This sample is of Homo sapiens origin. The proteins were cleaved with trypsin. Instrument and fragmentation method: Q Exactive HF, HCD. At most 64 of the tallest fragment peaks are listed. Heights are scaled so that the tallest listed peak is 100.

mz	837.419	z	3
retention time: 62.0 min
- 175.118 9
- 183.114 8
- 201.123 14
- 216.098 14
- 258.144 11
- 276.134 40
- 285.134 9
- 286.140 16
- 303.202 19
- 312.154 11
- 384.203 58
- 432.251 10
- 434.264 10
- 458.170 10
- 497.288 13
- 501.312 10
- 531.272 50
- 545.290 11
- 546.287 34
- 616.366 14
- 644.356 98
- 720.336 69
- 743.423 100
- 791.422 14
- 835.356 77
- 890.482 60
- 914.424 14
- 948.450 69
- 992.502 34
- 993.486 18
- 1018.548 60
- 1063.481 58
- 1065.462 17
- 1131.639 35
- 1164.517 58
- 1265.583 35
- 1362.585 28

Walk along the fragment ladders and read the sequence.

At charge 3+, a precursor m/z of 837.419 gives a neutral mass of 2509.235 Da.

Reading from the C-terminal end, the y series starts at water plus a proton (19.018):
y? 303.202: +284.184 = a gap (could be K + R, in either order)
y? 432.251: +129.049 = E
y? 546.287: +114.036 = N
y? 720.336: +174.049 = a gap consistent with S + S
y? 835.356: +115.020 = D
y? 948.450: +113.094 = L/I
y? 1063.481: +115.031 = D
y? 1164.517: +101.036 = T
y? 1265.583: +101.066 = T
Intact peptide (MH+) less the final y ion: 1244.66 = a stretch that the mass alone does not identify

b series, read from the N-terminus, beginning at a proton (1.007):
b? 384.203: +383.196 = a stretch that the mass alone does not identify
b? 531.272: +147.069 = F
b? 644.356: +113.084 = L/I
b? 743.423: +99.067 = V
b? 890.482: +147.059 = F
b? 1018.548: +128.066 = Q
b? 1131.639: +113.091 = L/I

b 1131.639 plus y 1265.583 differs from the neutral mass plus two protons by 114.03 = N

What the steps support is [383.196 Da]FLVFQLNTTDLD[174.049 Da]NE[284.184 Da]; they leave the rest open. Read L as L or I.

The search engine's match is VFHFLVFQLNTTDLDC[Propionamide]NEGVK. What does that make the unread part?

383.196 = VFH (calculated 383.196)
174.049 = C[Propionamide] (calculated 174.046)
284.184 = GVK (calculated 284.185)
Peptide mass: 2509.231 Da (calculated).

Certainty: fairly high
Matched peaks:
internal NT	216.098
internal FQ	276.134
internal FH	285.134
internal EGV	286.140
y3	303.202
b3	384.203
y4	432.251
internal HFLV	497.288
b4	531.272
internal FHFL	545.290
y5	546.287
b5	644.356
y6	720.336
b6	743.423
y7	835.356
b7	890.482
y8	948.450
b8	1018.548
y9	1063.481
b9	1131.639
y10	1164.517
y11	1265.583
y12-NH3	1362.585